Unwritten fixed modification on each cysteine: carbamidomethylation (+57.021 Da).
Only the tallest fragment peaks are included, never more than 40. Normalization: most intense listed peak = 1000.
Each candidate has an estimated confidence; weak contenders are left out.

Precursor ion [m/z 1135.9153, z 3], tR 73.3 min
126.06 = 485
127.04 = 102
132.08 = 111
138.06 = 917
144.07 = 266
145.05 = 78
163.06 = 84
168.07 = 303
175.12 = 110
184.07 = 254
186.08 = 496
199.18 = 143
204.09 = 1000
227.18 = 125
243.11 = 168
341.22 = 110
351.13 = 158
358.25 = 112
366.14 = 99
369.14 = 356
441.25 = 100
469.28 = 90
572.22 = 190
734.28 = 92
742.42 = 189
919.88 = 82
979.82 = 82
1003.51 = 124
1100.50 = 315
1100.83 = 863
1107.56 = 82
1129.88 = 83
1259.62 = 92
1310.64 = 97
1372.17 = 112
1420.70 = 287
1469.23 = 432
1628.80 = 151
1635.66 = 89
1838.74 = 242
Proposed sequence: LLNQPPPQPVHHQQYPTSGTGNSGQPSAAQLR, fairly confident, 90%
Mods: none; Mass error: +7.8 ppm; Bond coverage: 9 of 31; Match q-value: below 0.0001; Order taken from the database: P7-Q8, P9-Y15, P16-Q25, P26-L31
Ions assigned: 175.12 is y1, 742.42 is y7, 1628.80 is y17, 1259.62 is y24²⁺, 1372.17 is y26²⁺, 1420.70 is y27²⁺, 1469.23 is y28²⁺, 227.18 is b2, 341.22 is b3, 469.28 is b4, 199.18 is a2

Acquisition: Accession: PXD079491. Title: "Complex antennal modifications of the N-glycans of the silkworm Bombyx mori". Sample from Bombyx mori. Recorded for this sample: extract: HILIC glycopeptide enrichment, trypsin in-solution digest. The digestion used trypsin. Precursors were fragmented using HCD; instrument: Q Exactive HF.